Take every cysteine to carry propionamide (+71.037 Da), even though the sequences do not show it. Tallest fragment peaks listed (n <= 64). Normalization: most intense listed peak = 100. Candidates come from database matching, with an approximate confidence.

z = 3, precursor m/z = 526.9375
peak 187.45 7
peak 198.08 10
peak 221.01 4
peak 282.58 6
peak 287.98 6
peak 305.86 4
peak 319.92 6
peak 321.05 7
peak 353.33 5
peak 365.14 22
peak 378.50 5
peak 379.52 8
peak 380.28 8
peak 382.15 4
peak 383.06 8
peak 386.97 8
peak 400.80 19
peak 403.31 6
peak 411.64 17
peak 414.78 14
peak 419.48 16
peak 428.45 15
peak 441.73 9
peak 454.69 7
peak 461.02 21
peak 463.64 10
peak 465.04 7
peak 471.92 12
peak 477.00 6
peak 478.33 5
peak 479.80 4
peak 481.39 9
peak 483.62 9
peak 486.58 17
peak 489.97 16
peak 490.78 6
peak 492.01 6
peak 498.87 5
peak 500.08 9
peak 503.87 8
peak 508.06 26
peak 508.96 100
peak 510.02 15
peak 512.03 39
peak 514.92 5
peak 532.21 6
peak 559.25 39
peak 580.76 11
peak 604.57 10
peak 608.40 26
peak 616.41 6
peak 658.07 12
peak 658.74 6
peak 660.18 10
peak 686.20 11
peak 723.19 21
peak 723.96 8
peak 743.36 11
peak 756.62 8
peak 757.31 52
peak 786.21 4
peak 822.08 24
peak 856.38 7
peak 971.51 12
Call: ADDKDIVVDFLNSK
Reliability: 0.99
Chemical formula: C69H111N17O25; Monoisotopic mass: 1577.7937 Da; Share of listed intensity explained: 24%; Bonds covered: 6 of 13; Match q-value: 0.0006; Protein: Dissimilatory sulfite reductase D family protein (Defa_28110, A0ABQ0EBZ1); Measured neutral mass: 1577.791 Da; Stretches of unproven order: A1-I6, N12-K14
Ion assignments: 379.52: b7^2+ | 411.64: y7^2+ | 428.45: b8^2+ | 461.02: y4 | 486.58: b9^2+ | 608.40: y5 | 616.41: b11^2+ | 658.07: b6 | 723.19: y6 | 757.31: b7 | 856.38: b8

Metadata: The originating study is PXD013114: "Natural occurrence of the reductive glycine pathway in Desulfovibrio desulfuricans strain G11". Taxonomy: Desulfovibrio falkowii. Conditions of this sample: strain: G11 (DSM 7057); material: cells; medium: heterotrophic (acetate/H2/CO2/sulphate); time: late exponential phase. Protease for the digest: trypsin. Acquisition details: instrument LTQ Orbitrap, fragmentation CID. Fragments were measured at unit resolution, so match them within 0.5 m/z.